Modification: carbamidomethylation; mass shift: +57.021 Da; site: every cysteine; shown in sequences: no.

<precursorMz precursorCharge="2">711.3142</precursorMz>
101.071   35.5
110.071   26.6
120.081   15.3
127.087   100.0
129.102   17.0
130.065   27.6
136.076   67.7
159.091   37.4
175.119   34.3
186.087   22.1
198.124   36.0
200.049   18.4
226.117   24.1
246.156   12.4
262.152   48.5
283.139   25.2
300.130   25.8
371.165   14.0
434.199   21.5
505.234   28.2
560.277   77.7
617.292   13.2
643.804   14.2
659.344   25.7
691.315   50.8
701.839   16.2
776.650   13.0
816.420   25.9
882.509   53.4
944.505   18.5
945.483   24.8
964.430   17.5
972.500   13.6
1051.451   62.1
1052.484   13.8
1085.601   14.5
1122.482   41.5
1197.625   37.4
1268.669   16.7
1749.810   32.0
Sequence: GNQASCLWAGDSR
Confidence: 99%
Formula: C57H88N20O21S
Calculated monoisotopic mass: 1420.6154 Da
Precursor mass error: -1.1 ppm
Explained intensity: 31%
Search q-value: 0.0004
Observed mass: 1420.614 Da
Residues whose order the peaks leave open: G1-Q3, C6-L7, G10-D11
Annotation: 175.119 = y1, 262.152 = y2, 434.199 = y4, 505.234 = y5, 691.315 = y6, 964.430 = y8, 1051.451 = y9, 300.130 = b3, 371.165 = b4, 101.071 = imm(Q), 159.091 = imm(W)

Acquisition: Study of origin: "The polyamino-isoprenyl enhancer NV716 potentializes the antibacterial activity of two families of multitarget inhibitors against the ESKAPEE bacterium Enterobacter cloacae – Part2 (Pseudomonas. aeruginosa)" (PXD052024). The biological material was derived from Pseudomonas aeruginosa BWHPSA046. Sample details: strain: PAO1; material: total cell lysate; extract: streptavidin enrichment of desthiobiotin-clicked proteins. Proteins were proteolysed with trypsin. What were the spectra measured on? Q Exactive Plus. The software merged each recognised isotope cluster into one peak at charge 1.